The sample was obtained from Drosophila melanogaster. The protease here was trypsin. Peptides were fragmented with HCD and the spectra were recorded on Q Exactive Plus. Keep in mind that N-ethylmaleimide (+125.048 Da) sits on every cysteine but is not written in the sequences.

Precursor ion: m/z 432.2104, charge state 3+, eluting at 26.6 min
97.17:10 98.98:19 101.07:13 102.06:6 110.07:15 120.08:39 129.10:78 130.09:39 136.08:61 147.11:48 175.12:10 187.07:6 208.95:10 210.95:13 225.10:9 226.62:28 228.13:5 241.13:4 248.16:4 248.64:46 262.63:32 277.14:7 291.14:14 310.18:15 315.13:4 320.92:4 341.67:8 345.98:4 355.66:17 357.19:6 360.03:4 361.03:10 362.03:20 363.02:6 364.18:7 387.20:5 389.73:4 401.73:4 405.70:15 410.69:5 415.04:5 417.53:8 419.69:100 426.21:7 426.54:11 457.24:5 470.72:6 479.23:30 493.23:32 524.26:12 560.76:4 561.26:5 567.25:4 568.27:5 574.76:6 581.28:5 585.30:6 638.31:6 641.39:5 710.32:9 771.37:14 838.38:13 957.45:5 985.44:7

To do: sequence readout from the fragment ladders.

In neutral form, the 3+ precursor at m/z 432.2104 has a mass of 1293.609 Da.

The y ladder begins at 19.018 (water plus a proton) and is read from the C-terminus:
y1 147.11: +128.09 = K
y2 310.18: +163.07 = Y
y3 457.24: +147.06 = F
y4 585.30: +128.06 = Q
y? 771.37: +186.07 = a gap consistent with W, or A + D, or E + G
Between the last y ion and the whole peptide (MH+): 523.25 = a stretch that the mass alone does not identify

The b-ion series, read from the N-terminus, with a start of 1.007 (one proton):
b? 387.20: +386.19 = a stretch that the mass alone does not identify
b? 524.26: +137.06 = H
b? 581.28: +57.02 = G
b? 710.32: +129.04 = E
b? 838.38: +128.06 = Q
b? 985.44: +147.06 = F
Last b ion to whole peptide (MH+, less water): 291.17 = a gap consistent with K + Y

Result: [386.19 Da]HGEQFYK, incomplete where a mass is shown.

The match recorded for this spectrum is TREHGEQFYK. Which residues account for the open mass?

386.19 Da is TRE, whose residues add up to 386.191.
The peptide's calculated mass is 1293.610 Da.

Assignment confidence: 99%
Fragment assignments:
ion	m/z
immonium Q	101.07
immonium E	102.06
immonium H	110.07
immonium F	120.08
y1-H2O	129.10
y1-NH3	130.09
immonium Y	136.08
y1	147.11
int(GE)	187.07
b2-NH3	241.13
b4 2+	262.63
b5 2+	291.14
y2	310.18
int(GEQ)	315.13
b6 2+	355.66
b3	387.20
b7-H2O 2+	410.69
b7 2+	419.69
parent-H2O 3+	426.21
parent-NH3 3+	426.54
y3	457.24
b8 2+	493.23
b4	524.26
y4-NH3	568.27
b9 2+	574.76
b5	581.28
y4	585.30
b6	710.32
y6	771.37
b7	838.38
b8	985.44